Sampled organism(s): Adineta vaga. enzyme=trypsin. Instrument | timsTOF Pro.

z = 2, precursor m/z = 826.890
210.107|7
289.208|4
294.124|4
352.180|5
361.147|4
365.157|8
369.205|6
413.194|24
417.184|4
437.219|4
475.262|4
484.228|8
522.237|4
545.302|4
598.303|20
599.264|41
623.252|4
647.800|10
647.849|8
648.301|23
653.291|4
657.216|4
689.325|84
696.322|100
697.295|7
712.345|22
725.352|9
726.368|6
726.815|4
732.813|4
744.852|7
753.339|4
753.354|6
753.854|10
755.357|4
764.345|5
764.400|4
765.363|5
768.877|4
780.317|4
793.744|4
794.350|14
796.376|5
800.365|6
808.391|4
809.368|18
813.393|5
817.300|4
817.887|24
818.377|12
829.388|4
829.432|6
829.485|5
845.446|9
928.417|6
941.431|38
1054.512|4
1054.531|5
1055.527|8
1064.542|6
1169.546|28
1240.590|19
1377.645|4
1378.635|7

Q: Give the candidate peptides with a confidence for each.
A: FQHADITDSYSNVR
Match probability: 0.99
Also possible: none close

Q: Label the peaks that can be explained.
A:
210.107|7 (?)
289.208|4 (?)
294.124|4 (?)
352.180|5 (?)
361.147|4 (?)
365.157|8 (?)
369.205|6 (?)
413.194|24 (b3)
417.184|4 (?)
437.219|4 (internal-HADI)
475.262|4 (y4)
484.228|8 (b4)
522.237|4 (?)
545.302|4 (?)
598.303|20 (?)
599.264|41 (b5)
623.252|4 (?)
647.800|10 (?)
647.849|8 (?)
648.301|23 (?)
653.291|4 (?)
657.216|4 (?)
689.325|84 (y12++)
696.322|100 (?)
697.295|7 (?)
712.345|22 (b6)
725.352|9 (y6)
726.368|6 (?)
726.815|4 (?)
732.813|4 (?)
744.852|7 (y13-NH3++)
753.339|4 (?)
753.354|6 (y13++)
753.854|10 (y13++ iso1)
755.357|4 (?)
764.345|5 (?)
764.400|4 (?)
765.363|5 (?)
768.877|4 (?)
780.317|4 (?)
793.744|4 (?)
794.350|14 (?)
796.376|5 (b7-NH3)
800.365|6 (?)
808.391|4 (?)
809.368|18 (?)
813.393|5 (b7)
817.300|4 (?)
817.887|24 (p-H2O++)
818.377|12 (p-NH3++)
829.388|4 (?)
829.432|6 (?)
829.485|5 (?)
845.446|9 (?)
928.417|6 (b8)
941.431|38 (y8)
1054.512|4 (y9)
1054.531|5 (?)
1055.527|8 (?)
1064.542|6 (?)
1169.546|28 (y10)
1240.590|19 (y11)
1377.645|4 (y12)
1378.635|7 (?)